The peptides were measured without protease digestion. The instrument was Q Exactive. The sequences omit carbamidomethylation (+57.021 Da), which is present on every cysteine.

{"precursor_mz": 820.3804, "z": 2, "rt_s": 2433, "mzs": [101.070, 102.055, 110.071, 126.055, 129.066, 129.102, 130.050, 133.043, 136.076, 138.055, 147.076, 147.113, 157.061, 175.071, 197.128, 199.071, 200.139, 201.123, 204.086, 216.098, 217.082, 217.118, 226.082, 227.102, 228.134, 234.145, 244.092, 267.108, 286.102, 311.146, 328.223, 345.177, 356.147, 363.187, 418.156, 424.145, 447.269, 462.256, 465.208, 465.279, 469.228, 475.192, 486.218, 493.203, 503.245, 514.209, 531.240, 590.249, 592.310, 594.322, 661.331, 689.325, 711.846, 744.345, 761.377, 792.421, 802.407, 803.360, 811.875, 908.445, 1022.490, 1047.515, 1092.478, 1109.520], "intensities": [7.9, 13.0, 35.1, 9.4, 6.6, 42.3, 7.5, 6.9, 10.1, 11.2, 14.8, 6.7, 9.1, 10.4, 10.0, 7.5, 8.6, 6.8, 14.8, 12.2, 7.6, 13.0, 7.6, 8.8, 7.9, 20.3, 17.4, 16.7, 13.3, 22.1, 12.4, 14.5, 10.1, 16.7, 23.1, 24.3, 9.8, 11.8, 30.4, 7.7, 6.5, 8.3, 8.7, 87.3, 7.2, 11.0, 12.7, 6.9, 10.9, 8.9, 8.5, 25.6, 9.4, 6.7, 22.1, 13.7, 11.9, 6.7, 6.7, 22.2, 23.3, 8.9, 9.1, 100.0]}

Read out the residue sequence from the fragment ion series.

The neutral mass calculated from the precursor m/z 820.3804 and charge 2+ is 1638.746 Da.

Reading the y ions from the C-terminus, with water plus a proton (19.018) as the start:
y1 147.113: +128.095 = K
y2 234.145: +87.032 = S
y3 363.187: +129.042 = E
y4 462.256: +99.069 = V
y? 761.377: +299.121 = an unresolved gap
y? 908.445: +147.068 = F
y? 1022.490: +114.045 = N
y? 1109.520: +87.030 = S
Last y ion to MH+: 530.23 = an unresolved gap

In the b series, reading runs from the N-terminus and begins at a proton (1.007):
b2 175.071: +174.064 = perhaps S + S
b4 418.156: +243.085 = a gap that fits D + Q, or E + N, or G + W (order open)
b5 531.240: +113.084 = L/I

Combined: [174.064 Da][243.085 Da]LSNF[299.121 Da]VESK. These steps give only the mass of each gap. Leu and Ile weigh the same, so both are written L.

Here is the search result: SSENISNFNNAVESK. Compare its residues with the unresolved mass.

SS weighs 174.064, for the gap of 174.064.
EN weighs 243.086, for the gap of 243.085.
NNA weighs 299.123, for the gap of 299.121.
The peptide's calculated mass is 1638.749 Da.

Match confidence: 0.99
Fragment annotation:
102.055  imm. E
129.102  y1-H2O
147.076  a2
147.113  y1
157.061  b2-H2O
175.071  b2
217.118  y2-NH3
234.145  y2
286.102  b3-H2O
345.177  y3-H2O
363.187  y3
418.156  b4
462.256  y4
503.245  a5
514.209  b5-NH3
531.240  b5
744.345  y7-NH3
761.377  y7
811.875  parent-NH3++
908.445  y8
1022.490  y9
1109.520  y10